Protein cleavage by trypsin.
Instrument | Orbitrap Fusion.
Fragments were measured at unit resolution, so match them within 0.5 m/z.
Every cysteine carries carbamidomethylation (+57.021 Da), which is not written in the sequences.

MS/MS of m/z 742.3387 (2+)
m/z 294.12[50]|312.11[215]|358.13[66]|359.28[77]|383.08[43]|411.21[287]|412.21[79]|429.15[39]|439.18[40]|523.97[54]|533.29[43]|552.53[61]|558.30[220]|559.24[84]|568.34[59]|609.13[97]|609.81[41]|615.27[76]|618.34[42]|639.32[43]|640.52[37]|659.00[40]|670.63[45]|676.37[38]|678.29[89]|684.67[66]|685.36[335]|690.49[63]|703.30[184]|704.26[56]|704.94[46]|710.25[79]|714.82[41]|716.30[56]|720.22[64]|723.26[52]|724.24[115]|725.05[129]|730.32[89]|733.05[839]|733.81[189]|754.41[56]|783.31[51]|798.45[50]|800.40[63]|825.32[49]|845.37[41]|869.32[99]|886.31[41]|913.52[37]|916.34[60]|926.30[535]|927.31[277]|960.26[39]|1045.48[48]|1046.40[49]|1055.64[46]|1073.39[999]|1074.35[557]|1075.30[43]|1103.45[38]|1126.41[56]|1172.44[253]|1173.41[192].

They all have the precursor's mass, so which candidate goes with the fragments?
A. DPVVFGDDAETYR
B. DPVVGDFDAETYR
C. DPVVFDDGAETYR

Final answer: A, DPVVFGDDAETYR.

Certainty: 0.99
Identified fragments:
- 439.18: y3
- 568.34: y4
- 639.32: y5
- 754.41: y6
- 869.32: y7
- 926.30: y8
- 1073.39: y9
- 1172.44: y10
- 312.11: b3
- 411.21: b4
- 558.30: b5
- 615.27: b6
- 730.32: b7
- 845.37: b8
- 916.34: b9
- 1045.48: b10
- 294.12: b3-H2O
- 733.05: precursor-H2O(2+)
- 412.21: b4+i
- 559.24: b5+i
- 927.31: y8+i
- 1074.35: y9+i
- 1173.41: y10+i